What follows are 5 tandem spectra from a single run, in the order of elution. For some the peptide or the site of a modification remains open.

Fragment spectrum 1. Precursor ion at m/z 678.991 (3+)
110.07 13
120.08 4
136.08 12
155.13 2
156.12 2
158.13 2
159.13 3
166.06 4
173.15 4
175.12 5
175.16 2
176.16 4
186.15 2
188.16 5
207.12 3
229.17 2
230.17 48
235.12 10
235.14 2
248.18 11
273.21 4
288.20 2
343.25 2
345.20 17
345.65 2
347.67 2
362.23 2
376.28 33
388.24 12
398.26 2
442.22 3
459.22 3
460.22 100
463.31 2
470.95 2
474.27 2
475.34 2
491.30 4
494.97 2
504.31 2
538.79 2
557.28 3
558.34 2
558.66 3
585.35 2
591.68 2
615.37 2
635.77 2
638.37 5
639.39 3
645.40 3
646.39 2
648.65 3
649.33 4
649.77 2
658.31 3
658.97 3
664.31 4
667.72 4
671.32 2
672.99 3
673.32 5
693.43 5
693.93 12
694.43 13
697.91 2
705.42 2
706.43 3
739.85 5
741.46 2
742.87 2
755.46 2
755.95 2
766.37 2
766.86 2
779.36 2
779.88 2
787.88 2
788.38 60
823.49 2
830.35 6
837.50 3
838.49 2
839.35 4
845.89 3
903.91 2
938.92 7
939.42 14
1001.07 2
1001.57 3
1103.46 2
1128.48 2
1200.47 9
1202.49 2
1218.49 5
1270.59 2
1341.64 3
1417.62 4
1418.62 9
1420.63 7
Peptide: not identified
Observed mass: 2033.951 Da

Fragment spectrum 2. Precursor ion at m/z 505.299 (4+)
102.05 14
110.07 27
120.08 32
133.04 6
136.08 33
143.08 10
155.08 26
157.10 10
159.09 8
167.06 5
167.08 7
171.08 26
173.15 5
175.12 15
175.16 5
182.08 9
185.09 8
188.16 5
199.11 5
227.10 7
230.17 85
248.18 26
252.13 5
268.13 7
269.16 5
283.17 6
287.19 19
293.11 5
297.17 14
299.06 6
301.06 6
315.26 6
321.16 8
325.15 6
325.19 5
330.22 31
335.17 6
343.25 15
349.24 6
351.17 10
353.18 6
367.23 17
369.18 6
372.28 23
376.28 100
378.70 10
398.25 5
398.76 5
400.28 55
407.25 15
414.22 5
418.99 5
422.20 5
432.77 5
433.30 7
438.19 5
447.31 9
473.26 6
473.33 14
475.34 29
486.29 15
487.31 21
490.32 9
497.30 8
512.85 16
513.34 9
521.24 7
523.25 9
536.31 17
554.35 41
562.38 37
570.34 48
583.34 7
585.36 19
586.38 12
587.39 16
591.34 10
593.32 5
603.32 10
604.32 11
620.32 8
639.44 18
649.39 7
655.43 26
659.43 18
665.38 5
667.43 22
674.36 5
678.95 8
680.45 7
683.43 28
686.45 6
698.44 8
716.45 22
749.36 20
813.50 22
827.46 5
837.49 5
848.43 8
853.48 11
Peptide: (tmt)-GIP(ox)GLPGPP(ox)GTPGPSVK(tmt) (outside chance); else (tmt)-GIPGLP(ox)GPP(ox)GTPGPSVK(tmt) (outside chance); else (tmt)-GIP(ox)GLP(ox)GPPGTPGPSVK(tmt) (outside chance)
Localization is not certain.
Observed mass: 2017.167 Da
Interpreted peaks (first sequence): whole tag = 230.17, internal-PGP = 252.13, internal-GPP(ox) = 268.13, b1 = 287.19, internal-GPP(ox)G = 325.15, internal-GLPG = 325.19, y4^2 = 330.22, internal-TPGP = 353.18, internal-PP(ox)GT = 369.18, a2 = 372.28, y1 = 376.28, y6-H2O^2 = 398.25, b2 = 400.28, y6^2 = 407.25, internal-PGPP(ox)G = 422.20, y2 = 475.34, y8^2 = 486.29, internal-PGPP(ox)GT = 523.25, y3 = 562.38, b4 = 570.34, y10^2 = 591.34, a5 = 655.43, y4 = 659.43, b5 = 683.43, y5-H2O = 698.44, y5 = 716.45, y6 = 813.50

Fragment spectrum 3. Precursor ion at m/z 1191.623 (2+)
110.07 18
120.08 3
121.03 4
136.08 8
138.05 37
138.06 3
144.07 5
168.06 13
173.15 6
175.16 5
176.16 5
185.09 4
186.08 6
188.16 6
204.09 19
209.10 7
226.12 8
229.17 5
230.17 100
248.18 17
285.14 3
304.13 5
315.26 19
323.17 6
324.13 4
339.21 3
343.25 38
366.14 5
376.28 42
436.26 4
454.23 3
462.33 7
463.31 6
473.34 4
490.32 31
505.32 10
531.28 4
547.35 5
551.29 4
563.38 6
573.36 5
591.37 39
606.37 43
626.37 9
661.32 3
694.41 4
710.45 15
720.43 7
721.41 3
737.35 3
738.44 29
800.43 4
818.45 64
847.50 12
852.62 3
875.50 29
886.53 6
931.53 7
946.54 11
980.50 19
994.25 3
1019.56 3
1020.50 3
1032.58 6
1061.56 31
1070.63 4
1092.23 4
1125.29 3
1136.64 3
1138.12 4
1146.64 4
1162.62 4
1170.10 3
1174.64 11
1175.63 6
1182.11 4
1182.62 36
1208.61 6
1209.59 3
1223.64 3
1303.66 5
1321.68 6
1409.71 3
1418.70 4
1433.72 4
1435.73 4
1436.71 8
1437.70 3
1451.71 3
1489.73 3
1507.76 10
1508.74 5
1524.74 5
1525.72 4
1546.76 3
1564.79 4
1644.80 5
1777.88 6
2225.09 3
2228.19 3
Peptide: no peptide assigned
Observed mass: 2381.231 Da

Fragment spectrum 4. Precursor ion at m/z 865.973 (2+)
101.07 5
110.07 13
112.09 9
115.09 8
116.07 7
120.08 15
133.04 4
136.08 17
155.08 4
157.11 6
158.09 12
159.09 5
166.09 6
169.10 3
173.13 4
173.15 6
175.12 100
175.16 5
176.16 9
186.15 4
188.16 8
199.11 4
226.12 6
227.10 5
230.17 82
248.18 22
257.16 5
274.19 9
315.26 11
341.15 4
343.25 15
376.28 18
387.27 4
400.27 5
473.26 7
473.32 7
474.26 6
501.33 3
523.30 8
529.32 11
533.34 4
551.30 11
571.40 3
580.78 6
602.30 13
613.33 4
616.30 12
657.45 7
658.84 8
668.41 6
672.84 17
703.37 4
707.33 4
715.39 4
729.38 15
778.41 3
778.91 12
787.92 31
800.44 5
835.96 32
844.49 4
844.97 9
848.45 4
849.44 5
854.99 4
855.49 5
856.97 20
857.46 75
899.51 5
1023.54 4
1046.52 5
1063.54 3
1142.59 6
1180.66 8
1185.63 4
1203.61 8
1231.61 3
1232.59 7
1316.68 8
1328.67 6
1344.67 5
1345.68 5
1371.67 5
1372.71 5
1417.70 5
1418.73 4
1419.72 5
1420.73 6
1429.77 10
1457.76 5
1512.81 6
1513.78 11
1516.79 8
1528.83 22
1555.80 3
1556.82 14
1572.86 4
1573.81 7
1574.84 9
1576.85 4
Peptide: (tmt)-LGEYGFQNALIVR with a sodium ion in place of a proton (+21.982 Da); the site is not settled (probable)
Observed mass: 1729.931 Da
Interpreted peaks: imm Q = 101.07, imm R-NH3 = 112.09, imm F = 120.08, imm Y = 136.08, y1-H2O = 157.11, y1-NH3 = 158.09, y1 = 175.12, whole tag = 230.17, y2-NH3 = 257.16, y2 = 274.19, a1 = 315.26, b1 = 343.25, y3 = 387.27, b2 = 400.27, a3 = 523.30, b3 = 551.30, y5 = 571.40, y6-NH3 = 668.41, precursor-H2O^2 = 856.97, precursor-NH3^2 = 857.46, b7 = 1046.52, y10 = 1180.66, b9 = 1231.61, a10 = 1316.68, b10 = 1344.67, b10 13C = 1345.68, y12-NH3 = 1371.67, a11 = 1429.77, b11 = 1457.76, a12 = 1528.83, b12 = 1556.82

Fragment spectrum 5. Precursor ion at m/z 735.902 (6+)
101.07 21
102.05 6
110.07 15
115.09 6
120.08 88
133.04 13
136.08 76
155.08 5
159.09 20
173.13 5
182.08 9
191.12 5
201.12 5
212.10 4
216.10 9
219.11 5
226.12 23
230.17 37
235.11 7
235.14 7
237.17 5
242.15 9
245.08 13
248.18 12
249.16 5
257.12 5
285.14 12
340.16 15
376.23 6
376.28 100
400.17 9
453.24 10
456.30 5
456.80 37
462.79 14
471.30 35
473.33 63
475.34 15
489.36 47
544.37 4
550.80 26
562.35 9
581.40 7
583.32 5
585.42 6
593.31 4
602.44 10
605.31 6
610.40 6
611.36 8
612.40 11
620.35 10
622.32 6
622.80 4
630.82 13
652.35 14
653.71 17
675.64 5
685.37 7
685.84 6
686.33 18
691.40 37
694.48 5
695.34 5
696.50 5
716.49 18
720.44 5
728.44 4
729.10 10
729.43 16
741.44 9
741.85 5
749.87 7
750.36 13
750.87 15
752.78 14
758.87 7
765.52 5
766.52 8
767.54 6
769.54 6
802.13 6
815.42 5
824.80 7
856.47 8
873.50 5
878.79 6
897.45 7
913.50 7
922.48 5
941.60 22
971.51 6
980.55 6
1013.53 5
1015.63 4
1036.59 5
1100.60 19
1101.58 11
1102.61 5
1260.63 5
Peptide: FK(tmt)DLGEEHFK(tmt)GLVLIAFSQYLQQC(cam)PFDEHVK(tmt) (secure)
Theoretical neutral mass: 4409.3491 Da
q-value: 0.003
Observed mass: 4409.368 Da
Interpreted peaks: imm Q = 101.07, imm E = 102.05, imm H = 110.07, imm F = 120.08, imm C(cam) = 133.04, imm Y = 136.08, internal-AF-CO = 191.12, internal-SQ = 216.10, internal-AF = 219.11, whole tag = 230.17, internal-FS = 235.11, internal-LQ = 242.15, internal-DE = 245.08, internal-QQ = 257.12, y1 = 376.28, y2 = 475.34, y7^2 = 550.80, internal-FK(tmt)G = 562.35, b8^2 = 593.31, y3 = 612.40, y8^2 = 630.82, b13^3 = 653.71, y9-H2O^2 = 685.84, y9-NH3^2 = 686.33, b14^3 = 691.40, b15^3 = 729.10, b15^3 13C = 729.43, y4 = 741.44, y10-H2O^2 = 749.87, y10-NH3^2 = 750.36, b16^3 = 752.78, y10^2 = 758.87, y11^2 = 815.42, y5 = 856.47, b19^3 = 873.50, b14^2 = 1036.59, y7 = 1100.60, y8 = 1260.63

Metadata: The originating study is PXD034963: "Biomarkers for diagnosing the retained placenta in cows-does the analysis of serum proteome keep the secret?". Taxon: Bos taurus. Sample conditions: material: serum; time: 12-24 h after calving; mixed groups: retained placenta and physiologic puerperium samples plus pooled internal standard. The digestion used trypsin. For these measurements the instrument was Q Exactive.